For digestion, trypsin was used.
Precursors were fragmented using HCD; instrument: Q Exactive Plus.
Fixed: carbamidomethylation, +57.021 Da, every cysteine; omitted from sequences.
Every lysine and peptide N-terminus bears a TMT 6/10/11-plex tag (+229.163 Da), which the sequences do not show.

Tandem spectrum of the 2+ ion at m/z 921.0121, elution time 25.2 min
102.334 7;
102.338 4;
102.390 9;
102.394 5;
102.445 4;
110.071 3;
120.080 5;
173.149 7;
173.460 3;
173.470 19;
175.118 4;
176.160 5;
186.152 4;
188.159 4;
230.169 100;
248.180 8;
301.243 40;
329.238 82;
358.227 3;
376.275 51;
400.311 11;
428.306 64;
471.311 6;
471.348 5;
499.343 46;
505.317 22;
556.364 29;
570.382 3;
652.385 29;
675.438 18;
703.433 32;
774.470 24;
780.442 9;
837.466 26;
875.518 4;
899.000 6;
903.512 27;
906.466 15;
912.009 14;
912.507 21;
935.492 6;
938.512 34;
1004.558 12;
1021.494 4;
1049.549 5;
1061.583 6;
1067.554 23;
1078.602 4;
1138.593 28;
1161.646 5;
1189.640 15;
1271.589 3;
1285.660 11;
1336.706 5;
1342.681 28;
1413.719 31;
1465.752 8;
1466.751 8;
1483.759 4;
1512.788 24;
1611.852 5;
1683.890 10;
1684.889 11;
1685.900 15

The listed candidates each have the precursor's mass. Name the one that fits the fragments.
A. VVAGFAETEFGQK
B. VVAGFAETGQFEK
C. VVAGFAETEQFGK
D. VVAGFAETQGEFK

Candidate B, VVAGFAETGQFEK. b and y ions matched: 18 for A, 24 for B, 18 for C and 20 for D.

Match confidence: 99%
Annotated peaks:
230.169 → tag ion
329.238 → b1
428.306 → b2
376.275 → y1
499.343 → b3
301.243 → a1
938.512 → y6
703.433 → b5
1413.719 → y11
556.364 → b4
652.385 → y3
1342.681 → y10
1138.593 → y8
903.512 → b7
837.466 → y5
1512.788 → y12
774.470 → b6
1067.554 → y7
505.317 → y2
912.507 → precursor-NH3++
675.438 → a5
1189.640 → b10
912.009 → precursor-H2O++
1004.558 → b8
1285.660 → y9
400.311 → a2
780.442 → y4
1466.751 → b12 13C
1465.752 → b12
1061.583 → b9
1049.549 → y7-H2O
1336.706 → b11
1161.646 → a10
120.080 → imm(F)
471.348 → a3
875.518 → a7